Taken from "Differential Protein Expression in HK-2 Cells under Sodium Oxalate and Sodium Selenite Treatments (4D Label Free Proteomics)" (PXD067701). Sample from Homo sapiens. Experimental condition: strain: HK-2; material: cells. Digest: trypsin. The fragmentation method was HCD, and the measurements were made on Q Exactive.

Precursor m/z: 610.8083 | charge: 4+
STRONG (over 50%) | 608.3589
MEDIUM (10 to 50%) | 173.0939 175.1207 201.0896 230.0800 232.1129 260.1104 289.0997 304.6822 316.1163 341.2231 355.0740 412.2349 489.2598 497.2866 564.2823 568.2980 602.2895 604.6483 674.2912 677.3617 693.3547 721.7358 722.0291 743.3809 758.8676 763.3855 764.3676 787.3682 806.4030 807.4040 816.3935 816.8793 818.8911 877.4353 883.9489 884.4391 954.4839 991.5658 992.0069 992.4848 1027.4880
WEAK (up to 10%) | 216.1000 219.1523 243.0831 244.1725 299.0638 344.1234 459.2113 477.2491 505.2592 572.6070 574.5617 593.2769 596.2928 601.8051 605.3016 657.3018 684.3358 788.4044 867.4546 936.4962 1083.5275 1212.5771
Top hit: VC(cam)QASQLQGQKEESC(cam)VPVHQK
Assignment confidence: 0.99
Modifications: carbamidomethylation on C2 and carbamidomethylation on C15; Monoisotopic mass: 2439.1635 Da; Precursor error: +16.6 ppm; Bond coverage: 11 of 20; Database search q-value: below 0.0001; Species: Homo sapiens; Neutral mass: 2439.204 Da; Residues the ladder does not order: V1-C2, Q3-A4, S5-Q6, G9-K11, C15-V16, P17-V18, H19-K21
Peak annotations: 232.1129 = a2+ | 260.1104 = b2+ | 304.6822 = y5++ | 412.2349 = y3+ | 459.2113 = b4+ | 608.3589 = y5+ | 674.2912 = b6+ | 763.3855 = y13++ | 787.3682 = b7+ | 818.8911 = y14-NH3++ | 867.4546 = y7+ | 883.9489 = y15++ | 936.4962 = y8-H2O+ | 954.4839 = y8+ | 1083.5275 = y9+ | 1212.5771 = y10+